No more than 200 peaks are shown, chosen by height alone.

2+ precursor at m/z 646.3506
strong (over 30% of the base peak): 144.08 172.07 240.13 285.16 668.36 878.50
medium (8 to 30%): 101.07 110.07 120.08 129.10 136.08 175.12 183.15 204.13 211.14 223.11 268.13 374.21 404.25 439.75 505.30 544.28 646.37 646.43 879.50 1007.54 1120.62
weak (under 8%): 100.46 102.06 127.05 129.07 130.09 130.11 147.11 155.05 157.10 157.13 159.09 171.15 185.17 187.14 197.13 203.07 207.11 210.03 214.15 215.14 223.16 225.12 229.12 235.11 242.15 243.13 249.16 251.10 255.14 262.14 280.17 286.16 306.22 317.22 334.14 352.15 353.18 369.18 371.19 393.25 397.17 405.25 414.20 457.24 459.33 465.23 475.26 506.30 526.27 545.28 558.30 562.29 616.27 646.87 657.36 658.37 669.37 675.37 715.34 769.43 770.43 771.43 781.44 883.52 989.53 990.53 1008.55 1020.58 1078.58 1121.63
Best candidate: (+43.01)-QLEPIYTSLGK, probable
Modifications: carbamylation on the N-terminus | Calculated mass: 1290.6820 Da | Cleavages seen: 10 of 10 | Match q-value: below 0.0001 | Protein's organism: Mus musculus | Order not shown by the fragments: none
Matched peaks: 101.07 -> Q immonium, 102.06 -> E immonium, 129.10 -> y1-H2O, 130.09 -> y1-NH3, 130.11 -> y1-H2O 13C, 136.08 -> Y immonium, 144.08 -> a1, 147.11 -> y1, 172.07 -> b1, 183.15 -> int. PI-CO, 204.13 -> y2, 211.14 -> int. PI, 215.14 -> int. LE-CO, 225.12 -> int. LE-H2O, 243.13 -> int. LE, 268.13 -> b2-NH3, 285.16 -> b2, 286.16 -> b2 13C, 317.22 -> y3, 334.14 -> int. YTS-H2O, 352.15 -> int. YTS, 374.21 -> int. PIY, 397.17 -> b3-NH3, 404.25 -> y4, 405.25 -> y4 13C, 414.20 -> b3, 439.75 -> y8++, 465.23 -> int. IYTS, 475.26 -> int. PIYT, 505.30 -> y5, 506.30 -> y5 13C, 562.29 -> int. PIYTS, 668.36 -> y6, 669.37 -> y6 13C, 675.37 -> int. PIYTSL, 781.44 -> y7, 878.50 -> y8, 879.50 -> y8 13C, 989.53 -> y9-H2O, 990.53 -> y9-H2O 13C, 1007.54 -> y9, 1008.55 -> y9 13C, 1120.62 -> y10, 1121.63 -> y10 13C

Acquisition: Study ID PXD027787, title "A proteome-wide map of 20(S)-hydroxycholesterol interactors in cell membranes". The sample was obtained from Mus musculus. Biotinylated probe pulldowns from NIH3T3 cell lysates; on-bead reduction, alkylation and trypsin digestion; C18 stage-tip desalting; TMT6/TMT10 labelling or label-free; Orbitrap Eclipse with real-time search and Q Exactive HF. Experimental condition: strain: NIH3T3; material: cell lysate; extract: biotinylated 20(S)-hydroxycholesterol probe pulldown. Protease for the digest: trypsin. Fragmentation: HCD.